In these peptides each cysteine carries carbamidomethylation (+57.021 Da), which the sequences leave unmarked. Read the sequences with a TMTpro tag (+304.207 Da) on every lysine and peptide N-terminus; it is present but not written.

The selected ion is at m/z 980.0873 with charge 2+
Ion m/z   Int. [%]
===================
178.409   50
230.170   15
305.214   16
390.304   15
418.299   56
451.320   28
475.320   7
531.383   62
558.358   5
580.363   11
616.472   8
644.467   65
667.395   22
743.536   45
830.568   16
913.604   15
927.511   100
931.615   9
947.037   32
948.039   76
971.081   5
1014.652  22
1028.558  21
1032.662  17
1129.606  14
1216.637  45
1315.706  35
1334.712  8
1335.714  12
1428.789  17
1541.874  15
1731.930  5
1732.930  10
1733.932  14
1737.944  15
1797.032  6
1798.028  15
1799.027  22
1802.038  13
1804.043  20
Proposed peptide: LLIVSTTPYSEK, 99%
Mods: only the fixed ones
Chemical formula: C78[13C]14H153N15[15N]4O26
Calculated monoisotopic mass: 1958.1585 Da
Intensity explained: 67%
Backbone bonds with an ion: 10 of 11
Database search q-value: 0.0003
From protein: RuvB-like 2 (RUVBL2, Q9Y230)
Residues: 354-365
Protein's organism: Homo sapiens
Measured neutral mass: 1958.160 Da
Residues whose order the peaks leave open: P8-Y9
Ion assignments:
m/z 305.214: tag ion
m/z 390.304: a1
m/z 418.299: b1
m/z 451.320: y1
m/z 531.383: b2
m/z 580.363: y2
m/z 616.472: a3
m/z 644.467: b3
m/z 667.395: y3
m/z 743.536: b4
m/z 830.568: b5
m/z 913.604: b6-H2O
m/z 927.511: y5
m/z 931.615: b6
m/z 971.081: prec-H2O 2+
m/z 1014.652: b7-H2O
m/z 1028.558: y6
m/z 1032.662: b7
m/z 1129.606: y7
m/z 1216.637: y8
m/z 1315.706: y9
m/z 1428.789: y10
m/z 1541.874: y11

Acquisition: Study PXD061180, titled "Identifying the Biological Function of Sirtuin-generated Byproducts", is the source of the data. The sample was taken from Homo sapiens. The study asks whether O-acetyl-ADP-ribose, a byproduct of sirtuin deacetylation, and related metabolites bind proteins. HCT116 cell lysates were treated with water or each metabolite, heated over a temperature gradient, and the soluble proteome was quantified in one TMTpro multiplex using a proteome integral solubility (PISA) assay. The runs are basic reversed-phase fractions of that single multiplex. Recorded for this sample: strain: HCT116; material: cell lysate; extract: soluble fraction after 48-58 °C heat gradient; multiplexed treatments: water control, O-acetyl-ADP-ribose, ADP-ribose, nicotinamide, NAD, AMP (1 mM each). The enzyme used for digestion was trypsin. MS/MS on Orbitrap Fusion Lumos, fragmentation by HCD.